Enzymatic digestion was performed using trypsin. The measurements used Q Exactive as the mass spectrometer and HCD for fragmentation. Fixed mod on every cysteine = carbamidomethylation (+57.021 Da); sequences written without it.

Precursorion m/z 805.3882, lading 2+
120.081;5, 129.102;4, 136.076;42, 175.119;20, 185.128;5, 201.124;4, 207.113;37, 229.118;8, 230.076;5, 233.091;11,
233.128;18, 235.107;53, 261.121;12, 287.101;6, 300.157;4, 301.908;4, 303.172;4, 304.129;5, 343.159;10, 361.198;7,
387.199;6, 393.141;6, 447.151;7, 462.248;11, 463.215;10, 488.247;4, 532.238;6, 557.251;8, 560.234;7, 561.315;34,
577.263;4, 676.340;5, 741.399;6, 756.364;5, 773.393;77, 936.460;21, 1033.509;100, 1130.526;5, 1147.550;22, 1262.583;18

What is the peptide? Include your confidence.
YALDNPYPDVTWR
Probability: 99%

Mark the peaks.
136.08 imm(Y) | 175.12 y1 | 185.13 internal AL | 201.12 internal VT | 207.11 a2 | 229.12 internal LD | 230.08 internal DN | 233.13 internal PY-CO | 235.11 b2 | 261.12 internal PY | 300.16 internal ALD | 343.16 internal LDN | 361.20 y2 | 387.20 y6 2+ | 462.25 y3 | 463.22 b4 | 560.23 b5-NH3 | 561.32 y4 | 577.26 b5 | 676.34 y5 | 756.36 y6-NH3 | 773.39 y6 | 936.46 y7 | 1033.51 y8 | 1130.53 b10-H2O | 1147.55 y9 | 1262.58 y10